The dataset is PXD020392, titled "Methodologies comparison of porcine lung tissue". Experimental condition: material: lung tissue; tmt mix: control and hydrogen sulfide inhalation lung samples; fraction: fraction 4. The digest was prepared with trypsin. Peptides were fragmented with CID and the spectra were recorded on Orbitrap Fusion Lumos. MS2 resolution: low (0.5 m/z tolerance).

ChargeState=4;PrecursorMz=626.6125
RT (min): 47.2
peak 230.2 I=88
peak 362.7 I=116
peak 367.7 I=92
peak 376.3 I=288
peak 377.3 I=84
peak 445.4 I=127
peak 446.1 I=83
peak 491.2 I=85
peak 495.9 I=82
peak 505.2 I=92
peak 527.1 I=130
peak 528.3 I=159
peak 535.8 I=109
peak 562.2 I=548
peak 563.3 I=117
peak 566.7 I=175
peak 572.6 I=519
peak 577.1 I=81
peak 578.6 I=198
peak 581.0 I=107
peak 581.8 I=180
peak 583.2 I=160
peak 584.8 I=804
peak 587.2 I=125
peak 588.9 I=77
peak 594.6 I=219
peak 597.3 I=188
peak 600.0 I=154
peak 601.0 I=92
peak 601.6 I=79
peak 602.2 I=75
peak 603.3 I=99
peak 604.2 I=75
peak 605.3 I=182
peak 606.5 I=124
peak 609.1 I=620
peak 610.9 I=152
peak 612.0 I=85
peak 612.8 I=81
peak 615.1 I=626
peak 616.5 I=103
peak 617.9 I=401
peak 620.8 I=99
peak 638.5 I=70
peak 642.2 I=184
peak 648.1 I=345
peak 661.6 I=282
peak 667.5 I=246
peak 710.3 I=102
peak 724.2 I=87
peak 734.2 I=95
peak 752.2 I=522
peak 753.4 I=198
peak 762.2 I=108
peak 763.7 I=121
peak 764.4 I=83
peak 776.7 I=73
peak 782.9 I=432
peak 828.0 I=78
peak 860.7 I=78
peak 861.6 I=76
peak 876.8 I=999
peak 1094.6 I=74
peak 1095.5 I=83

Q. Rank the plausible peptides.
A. [TMT6plex]-GLQSHPQK[TMT6plex]PFYTVGEK[TMT6plex] (confidence 0.99)

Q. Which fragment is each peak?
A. y_1 376.3 | y_1 iso1 377.3 | y_2 505.2 | b_10^3 527.1 | b_3 528.3 | y_3 562.2 | y_3 iso1 563.3 | y_11^3 584.8 | b_4-H2O 597.3 | b_12^3 or b_4 615.1 | b_13^3 648.1 | b_15^3 710.3 | b_5 752.2 | y_5 762.2 | y_9^2 764.4 | y_10^2 828.0 | y_11^2 876.8

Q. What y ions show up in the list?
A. y1, y2, y3, y5, y9, y10 and y11.

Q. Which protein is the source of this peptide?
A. Complement component C7 (C7, Q9TUQ3), residues 639 to 654 (shared; other genes: 35).

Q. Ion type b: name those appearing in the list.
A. b3, b5, b10, b13 and b15.

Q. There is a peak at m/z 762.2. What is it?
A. The signal at m/z 762.2 is annotated y_5: the last 5 residues (TVGEK), charge 1+.